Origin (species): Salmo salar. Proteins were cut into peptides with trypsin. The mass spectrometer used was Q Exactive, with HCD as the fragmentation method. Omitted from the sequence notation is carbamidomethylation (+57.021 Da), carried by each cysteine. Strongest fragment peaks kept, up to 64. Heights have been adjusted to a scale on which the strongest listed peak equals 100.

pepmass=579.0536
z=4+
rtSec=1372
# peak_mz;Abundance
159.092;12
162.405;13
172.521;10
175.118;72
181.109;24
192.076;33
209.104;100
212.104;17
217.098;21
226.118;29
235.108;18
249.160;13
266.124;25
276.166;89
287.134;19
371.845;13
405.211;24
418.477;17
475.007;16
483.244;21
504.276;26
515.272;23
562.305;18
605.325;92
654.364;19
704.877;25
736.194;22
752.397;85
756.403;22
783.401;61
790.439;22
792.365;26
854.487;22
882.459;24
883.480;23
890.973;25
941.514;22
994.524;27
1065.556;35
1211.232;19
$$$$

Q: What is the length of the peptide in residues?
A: Residues: 22.

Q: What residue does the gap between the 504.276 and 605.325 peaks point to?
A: The two peaks differ by 101.049; this matches threonine (T), residue mass 101.048.

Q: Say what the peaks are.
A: 175.118 y1; 181.109 a2; 209.104 b2; 212.104 internal GPG; 266.124 b3; 276.166 y2; 405.211 y3; 504.276 y4; 515.272 b6-H2O; 605.325 y5; 654.364 y11(2+); 704.877 y12(2+); 752.397 y6; 792.365 b9; 882.459 y16-NH3(2+); 890.973 y16(2+); 994.524 y8; 1065.556 y9

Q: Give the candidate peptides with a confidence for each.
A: AHGPGLDSGITNKANKFTVETR
Est. probability: 99%
Other contenders: none

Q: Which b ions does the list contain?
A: b2, b3 and b9.

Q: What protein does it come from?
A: Filamin-A isoform X1 (LOC100380643, A0A1S3LGS3), residues 1269 to 1290.

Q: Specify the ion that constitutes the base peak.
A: The peak at m/z 209.104 belongs to b2, i.e. the first 2 residues (AH), charge 1+.

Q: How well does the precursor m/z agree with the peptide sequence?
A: The deviation from the calculated m/z of 579.0541 is -0.9 ppm.